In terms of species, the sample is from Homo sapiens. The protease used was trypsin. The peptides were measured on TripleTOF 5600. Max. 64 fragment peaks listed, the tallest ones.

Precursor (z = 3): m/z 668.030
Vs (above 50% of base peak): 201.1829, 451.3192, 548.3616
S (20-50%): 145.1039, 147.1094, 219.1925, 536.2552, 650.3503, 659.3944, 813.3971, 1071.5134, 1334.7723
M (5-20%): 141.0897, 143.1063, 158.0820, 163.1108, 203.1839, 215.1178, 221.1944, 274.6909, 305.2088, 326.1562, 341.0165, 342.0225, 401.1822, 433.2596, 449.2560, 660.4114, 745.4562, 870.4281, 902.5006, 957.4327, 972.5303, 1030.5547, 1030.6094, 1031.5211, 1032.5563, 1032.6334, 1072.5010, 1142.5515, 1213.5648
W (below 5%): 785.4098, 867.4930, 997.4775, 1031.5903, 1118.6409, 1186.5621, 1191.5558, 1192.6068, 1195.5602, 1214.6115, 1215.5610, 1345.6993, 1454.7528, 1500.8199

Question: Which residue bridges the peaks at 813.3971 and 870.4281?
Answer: With a residue mass of 57.0215, glycine (G) matches the gap of 57.0310.

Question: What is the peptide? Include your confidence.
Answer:
1. [iTRAQ8plex]-GSSGGYGSGGAALQPK[iTRAQ8plex] - 0.99

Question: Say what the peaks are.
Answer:
m/z 548.3616: y2
m/z 451.3192: y1
m/z 1071.5134: b10
m/z 650.3503: b5
m/z 659.3944: y3-NH3
m/z 813.3971: b6
m/z 870.4281: b7
m/z 274.6909: y2^2+
m/z 1142.5515: b11
m/z 1213.5648: b12
m/z 1195.5602: b12-H2O
m/z 785.4098: a6

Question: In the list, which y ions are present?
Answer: y1 and y2.

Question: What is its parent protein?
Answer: WAS/WASL-interacting protein family member 2 (WIPF2, Q8TF74), residues 69 to 84.

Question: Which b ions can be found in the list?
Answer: b5, b6, b7, b10, b11 and b12.

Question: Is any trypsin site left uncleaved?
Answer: Missed cleavages: none.